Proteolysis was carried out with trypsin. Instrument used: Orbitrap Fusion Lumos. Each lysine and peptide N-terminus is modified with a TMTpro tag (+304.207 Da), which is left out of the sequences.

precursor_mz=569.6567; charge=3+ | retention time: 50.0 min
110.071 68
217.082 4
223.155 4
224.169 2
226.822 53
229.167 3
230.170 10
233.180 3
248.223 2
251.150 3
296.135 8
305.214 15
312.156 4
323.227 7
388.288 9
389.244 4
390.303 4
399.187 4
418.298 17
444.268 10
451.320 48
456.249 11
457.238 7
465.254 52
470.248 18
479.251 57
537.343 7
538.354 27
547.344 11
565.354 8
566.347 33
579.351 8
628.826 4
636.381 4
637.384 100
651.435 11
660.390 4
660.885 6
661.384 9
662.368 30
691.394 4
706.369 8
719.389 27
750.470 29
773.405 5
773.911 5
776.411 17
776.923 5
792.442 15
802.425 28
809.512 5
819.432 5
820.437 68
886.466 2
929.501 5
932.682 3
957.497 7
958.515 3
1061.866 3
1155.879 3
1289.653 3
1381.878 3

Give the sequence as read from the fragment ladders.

A neutral mass of 1705.948 Da follows from the precursor at m/z 569.6567 with charge 3+.

From the C-terminus, the y series, with water plus one proton (19.018) as its origin:
y1 451.320: +432.302 = K(+304.21)
y2 566.347: +115.027 = D
y3 637.384: +71.037 = A
y4 750.470: +113.086 = L/I
Remainder from the last y ion to MH+: 956.49 = residues not identified by this step

Here is the b series, read from the N-terminus and starting from a proton (1.007):
b1 418.298: +417.291 = L/I with the terminal +304.21
b2 547.344: +129.046 = E
b3 662.368: +115.024 = a gap consistent with D
b4 719.389: +57.021 = G
b5 820.437: +101.048 = T
b6 957.497: +137.060 = H

Sequence with mass gaps: LE<115.024>GTHLADK. Each L may be isoleucine.

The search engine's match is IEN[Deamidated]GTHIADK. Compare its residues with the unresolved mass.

N[Deamidated] weighs 115.027, for the gap of 115.024.
The whole peptide comes to 1705.950 Da, against 1705.948 measured.

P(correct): 0.98
Peak assignments:
m/z 637.384: y3
m/z 820.437: b5
m/z 110.071: immonium H
m/z 479.251: b6++
m/z 451.320: y1
m/z 566.347: y2
m/z 662.368: b3
m/z 750.470: y4
m/z 802.425: b5-H2O
m/z 719.389: b4
m/z 470.248: b6-H2O++
m/z 418.298: b1
m/z 305.214: cleaved tag
m/z 792.442: a5
m/z 547.344: b2
m/z 444.268: y5++
m/z 296.135: internal-GTH
m/z 957.497: b6
m/z 929.501: a6
m/z 390.303: a1
m/z 628.826: b9++
m/z 691.394: a4
m/z 223.155: internal-HI-CO
m/z 251.150: internal-HI